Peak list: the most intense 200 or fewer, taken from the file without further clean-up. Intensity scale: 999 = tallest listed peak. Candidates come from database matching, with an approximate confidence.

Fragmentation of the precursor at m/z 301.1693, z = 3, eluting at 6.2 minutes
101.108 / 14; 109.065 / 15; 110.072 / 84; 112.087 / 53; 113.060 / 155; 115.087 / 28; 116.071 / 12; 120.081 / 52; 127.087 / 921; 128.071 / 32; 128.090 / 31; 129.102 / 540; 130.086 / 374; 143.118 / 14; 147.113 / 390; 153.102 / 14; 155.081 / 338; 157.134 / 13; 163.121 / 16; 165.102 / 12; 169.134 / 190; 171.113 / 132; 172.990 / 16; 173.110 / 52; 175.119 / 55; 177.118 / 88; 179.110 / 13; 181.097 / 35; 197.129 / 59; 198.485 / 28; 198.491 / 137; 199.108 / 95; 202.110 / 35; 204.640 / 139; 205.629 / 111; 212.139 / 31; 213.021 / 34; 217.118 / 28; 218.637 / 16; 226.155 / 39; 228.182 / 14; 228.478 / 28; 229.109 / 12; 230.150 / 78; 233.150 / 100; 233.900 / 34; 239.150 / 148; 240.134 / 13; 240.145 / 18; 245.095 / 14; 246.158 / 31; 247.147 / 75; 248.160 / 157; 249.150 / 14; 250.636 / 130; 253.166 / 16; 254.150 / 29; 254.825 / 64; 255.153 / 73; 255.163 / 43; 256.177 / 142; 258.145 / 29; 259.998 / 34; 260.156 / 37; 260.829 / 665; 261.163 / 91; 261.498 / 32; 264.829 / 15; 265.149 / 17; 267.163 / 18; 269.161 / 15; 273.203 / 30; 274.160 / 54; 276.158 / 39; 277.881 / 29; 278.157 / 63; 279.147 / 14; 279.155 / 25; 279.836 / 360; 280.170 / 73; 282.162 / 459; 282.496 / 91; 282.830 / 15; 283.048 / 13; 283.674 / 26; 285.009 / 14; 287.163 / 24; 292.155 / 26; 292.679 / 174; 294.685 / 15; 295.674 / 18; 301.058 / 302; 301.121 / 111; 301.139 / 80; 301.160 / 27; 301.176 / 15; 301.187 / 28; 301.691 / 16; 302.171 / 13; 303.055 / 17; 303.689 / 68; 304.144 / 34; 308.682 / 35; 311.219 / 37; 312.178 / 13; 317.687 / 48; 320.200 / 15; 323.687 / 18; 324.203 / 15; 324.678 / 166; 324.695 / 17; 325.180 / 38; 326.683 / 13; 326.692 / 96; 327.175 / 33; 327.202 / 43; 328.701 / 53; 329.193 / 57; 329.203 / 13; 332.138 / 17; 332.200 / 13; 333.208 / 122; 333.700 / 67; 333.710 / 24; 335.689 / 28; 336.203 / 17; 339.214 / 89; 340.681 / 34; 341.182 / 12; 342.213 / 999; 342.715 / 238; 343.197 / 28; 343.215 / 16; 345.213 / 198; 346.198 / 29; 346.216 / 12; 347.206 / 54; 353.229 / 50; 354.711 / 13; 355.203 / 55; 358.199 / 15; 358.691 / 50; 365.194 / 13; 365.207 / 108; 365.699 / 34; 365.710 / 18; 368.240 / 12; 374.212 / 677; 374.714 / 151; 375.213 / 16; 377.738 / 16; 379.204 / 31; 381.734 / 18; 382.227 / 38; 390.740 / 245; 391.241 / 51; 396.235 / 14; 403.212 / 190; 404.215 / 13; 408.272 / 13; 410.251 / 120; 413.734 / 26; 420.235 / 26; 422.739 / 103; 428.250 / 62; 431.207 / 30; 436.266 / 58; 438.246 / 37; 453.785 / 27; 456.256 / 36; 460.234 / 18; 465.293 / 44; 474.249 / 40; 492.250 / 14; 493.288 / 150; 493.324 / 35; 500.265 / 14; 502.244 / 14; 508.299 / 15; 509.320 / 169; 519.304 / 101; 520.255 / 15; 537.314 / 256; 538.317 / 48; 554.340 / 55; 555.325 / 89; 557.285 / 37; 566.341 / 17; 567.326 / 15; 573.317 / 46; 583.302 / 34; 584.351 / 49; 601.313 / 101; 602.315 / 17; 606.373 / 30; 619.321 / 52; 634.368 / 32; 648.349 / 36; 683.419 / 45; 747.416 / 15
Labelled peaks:
K immonium 101.11
R-NH3 immonium 112.09
y2-NH3²⁺ 116.07
a2 127.09
a2 M+1 128.09
y1-H2O 129.10
y1-NH3 130.09
y1 147.11
b2 155.08
y3²⁺ 173.11
b4²⁺ 205.63
a3 226.16
y2-H2O 230.15
y2 248.16
b3 254.15
b5²⁺ 279.15
p-CH4SO³⁺ 279.84
p-CH4SO³⁺ M+1 280.17
y7³⁺ 282.16
y7³⁺ M+1 282.50
y7³⁺ M+2 282.83
y5-CH4SO²⁺ 292.68
y5²⁺ 324.68
y5²⁺ M+1 325.18
y3-H2O 327.20
y6-CH4SO²⁺ 342.21
y6-CH4SO²⁺ M+1 342.72
y6-CH4SO²⁺ M+2 343.22
y3 345.21
y3 M+1 346.22
int PVR 353.23
y6-H2O²⁺ 365.21
y6-NH3²⁺ 365.70
y6-H2O²⁺ M+1 365.71
y6²⁺ 374.21
y6²⁺ M+1 374.71
y6²⁺ M+2 375.21
y7-CH4SO²⁺ 390.74
y7-CH4SO²⁺ M+1 391.24
int VRM(+15.99) 403.21
int VRM(+15.99) M+1 404.22
b4 410.25
y7-H2O²⁺ 413.73
y7²⁺ 422.74
y4-CH4SO 428.25
y4 492.25
b5-CH4SO 493.29
int PVRM(+15.99) 500.27
int RM(+15.99)PT 502.24
b5 557.29
y5-CH4SO 584.35
y5 648.35
y6-CH4SO 683.42
y6 747.42
Sequence: GPVRM(+15.99)PTK
Certainty: 0.99
Modified residues: oxidation on M5
Molecular formula: C38H68N12O11S
Monoisotopic mass: 900.4851 Da
Protein match: Small ribosomal subunit protein uS10 (RPS20, P60866)
Organism: Homo sapiens
Observed mass: 900.486 Da

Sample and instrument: The sample was obtained from Homo sapiens. Protein digestion was performed with trypsin. How were the ions fragmented? By HCD.